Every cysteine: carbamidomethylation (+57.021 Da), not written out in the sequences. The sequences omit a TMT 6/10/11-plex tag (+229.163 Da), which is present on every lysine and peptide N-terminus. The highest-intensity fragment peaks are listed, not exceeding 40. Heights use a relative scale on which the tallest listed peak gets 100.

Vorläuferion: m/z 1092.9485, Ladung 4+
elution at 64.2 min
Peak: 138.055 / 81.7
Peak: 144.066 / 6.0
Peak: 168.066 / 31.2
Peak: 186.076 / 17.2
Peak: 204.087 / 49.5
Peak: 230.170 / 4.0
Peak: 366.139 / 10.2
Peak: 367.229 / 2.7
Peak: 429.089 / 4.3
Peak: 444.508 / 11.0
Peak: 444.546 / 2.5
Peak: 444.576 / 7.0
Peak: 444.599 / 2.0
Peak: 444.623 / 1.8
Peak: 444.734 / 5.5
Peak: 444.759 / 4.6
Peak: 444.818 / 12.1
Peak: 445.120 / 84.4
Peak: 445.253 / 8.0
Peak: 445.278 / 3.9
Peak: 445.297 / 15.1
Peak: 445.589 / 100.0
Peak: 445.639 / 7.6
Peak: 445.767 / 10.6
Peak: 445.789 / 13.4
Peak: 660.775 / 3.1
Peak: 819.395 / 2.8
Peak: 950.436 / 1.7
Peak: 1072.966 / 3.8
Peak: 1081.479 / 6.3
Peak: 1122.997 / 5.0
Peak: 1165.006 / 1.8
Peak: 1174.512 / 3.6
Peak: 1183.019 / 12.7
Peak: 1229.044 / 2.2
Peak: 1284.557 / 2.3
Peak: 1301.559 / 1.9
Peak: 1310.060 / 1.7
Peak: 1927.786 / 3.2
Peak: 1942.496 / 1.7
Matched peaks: 367.23: b1; 819.40: b5; 950.44: b6; 660.78: b9-NH3²⁺; 138.06: ox HexNAc fragment; 144.07: ox HexNAc fragment; 168.07: ox HexNAc-2H2O; 186.08: ox HexNAc-H2O; 204.09: ox HexNAc; 366.14: ox HexHexNAc; 1081.48: Y0²⁺; 1183.02: Y1²⁺; 1284.56: Y2²⁺; 230.17: intact tag
Match: HEEGHMLNCTCFGQGR plus an N-glycan near 2206 Da; its composition is open, taking the precursor as the M+1 isotope peak (confidence 90%)
Observed mass: 4367.765 Da

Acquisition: This sample is of Homo sapiens origin. Sample details: material: seminal plasma. The protein sample was treated with trypsin for digestion. Spectra were acquired by HCD fragmentation; the instrument was LTQ Orbitrap Velos.